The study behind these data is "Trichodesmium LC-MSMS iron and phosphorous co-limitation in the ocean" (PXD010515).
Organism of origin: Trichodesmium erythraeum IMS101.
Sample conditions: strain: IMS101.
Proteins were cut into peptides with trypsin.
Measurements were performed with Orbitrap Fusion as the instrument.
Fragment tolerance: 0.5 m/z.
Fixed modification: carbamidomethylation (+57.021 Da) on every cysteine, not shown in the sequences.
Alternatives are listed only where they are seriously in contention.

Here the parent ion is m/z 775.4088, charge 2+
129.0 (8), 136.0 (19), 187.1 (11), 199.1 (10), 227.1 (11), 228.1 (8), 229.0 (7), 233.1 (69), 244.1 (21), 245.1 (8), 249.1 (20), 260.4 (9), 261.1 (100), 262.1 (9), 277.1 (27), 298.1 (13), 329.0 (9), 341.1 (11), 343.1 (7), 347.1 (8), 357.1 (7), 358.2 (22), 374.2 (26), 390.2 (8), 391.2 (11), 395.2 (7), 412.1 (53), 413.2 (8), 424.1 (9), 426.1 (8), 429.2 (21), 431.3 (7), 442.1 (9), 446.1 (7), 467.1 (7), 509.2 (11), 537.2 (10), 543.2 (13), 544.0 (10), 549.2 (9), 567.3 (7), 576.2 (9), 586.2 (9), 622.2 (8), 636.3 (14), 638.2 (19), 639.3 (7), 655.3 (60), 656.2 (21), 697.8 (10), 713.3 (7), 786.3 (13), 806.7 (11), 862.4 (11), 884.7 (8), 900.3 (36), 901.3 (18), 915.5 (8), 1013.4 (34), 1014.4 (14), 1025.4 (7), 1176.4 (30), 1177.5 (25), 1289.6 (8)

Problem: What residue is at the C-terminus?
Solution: Lysine (K)

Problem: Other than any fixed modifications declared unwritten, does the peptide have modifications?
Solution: None.

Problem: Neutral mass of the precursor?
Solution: It comes to 1548.803 Da, via (m/z − 1.00728) × 2.

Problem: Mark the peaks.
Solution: 244.1 = y2 +PK | 358.2 = y3 +N | 429.2 = y4 +A | 655.3 = y6 +PE | 786.3 = y7 +M | 900.3 = y8 +N | 1013.4 = y9 +I | 1176.4 = y10 +Y | 1289.6 = y11 +I | 261.1 = b2 +FL | 374.2 = b3 +I | 537.2 = b4 +Y | 129.0 = y1-H2O | 227.1 = y2-NH3 | 341.1 = y3-NH3 | 412.1 = y4-NH3 | 638.2 = y6-NH3 | 357.1 = b3-NH3 | 233.1 = a2 | 509.2 = a4 | 622.2 = a5 | 136.0 = Y immonium | 413.2 = y4-NH3 iso1 | 639.3 = y6-NH3 iso1 | 656.2 = y6 iso1 | 901.3 = y8 iso1 | 1014.4 = y9 iso1 | 1177.5 = y10 iso1

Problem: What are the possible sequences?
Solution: FLIYINMPEANPK
Est. probability: 99%

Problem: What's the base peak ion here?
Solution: It is b2 at m/z 261.1: the first 2 residues (FL), charge 1+.

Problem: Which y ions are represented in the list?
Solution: y2, y3, y4, y6, y7, y8, y9, y10 and y11.

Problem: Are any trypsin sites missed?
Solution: It has none.

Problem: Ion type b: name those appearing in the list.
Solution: b2, b3 and b4.